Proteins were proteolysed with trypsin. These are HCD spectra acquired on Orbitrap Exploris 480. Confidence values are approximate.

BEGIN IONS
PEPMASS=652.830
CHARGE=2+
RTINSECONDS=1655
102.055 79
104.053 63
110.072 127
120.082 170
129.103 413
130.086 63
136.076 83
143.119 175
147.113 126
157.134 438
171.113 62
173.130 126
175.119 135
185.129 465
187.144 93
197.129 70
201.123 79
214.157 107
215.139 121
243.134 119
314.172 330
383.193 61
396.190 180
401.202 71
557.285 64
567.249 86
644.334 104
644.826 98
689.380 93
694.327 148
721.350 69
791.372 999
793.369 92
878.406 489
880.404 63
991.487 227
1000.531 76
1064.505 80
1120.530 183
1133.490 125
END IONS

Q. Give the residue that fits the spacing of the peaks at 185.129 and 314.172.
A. Delta = 129.043; match: glutamate (E) (residue mass 129.043).

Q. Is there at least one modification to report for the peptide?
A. No, none to report.

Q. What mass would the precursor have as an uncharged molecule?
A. 1303.645 Da [(m/z − 1.00728) × 2].

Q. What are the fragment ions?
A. 102.055 [E immonium] | 120.082 [F immonium] | 157.134 [a(2)] | 173.130 [internal LS-CO] | 175.119 [y(1)] | 185.129 [b(2)] | 201.123 [internal LS] | 215.139 [internal LE-CO] | 243.134 [internal LE] | 314.172 [b(3)] | 396.190 [y(7)^2+] | 791.372 [y(7)] | 878.406 [y(8)] | 991.487 [y(9)] | 1120.530 [y(10)]

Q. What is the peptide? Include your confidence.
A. ALELSPGFEEGR - 99%

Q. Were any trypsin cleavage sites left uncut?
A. There are none.

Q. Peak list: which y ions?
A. y1, y7, y8, y9 and y10.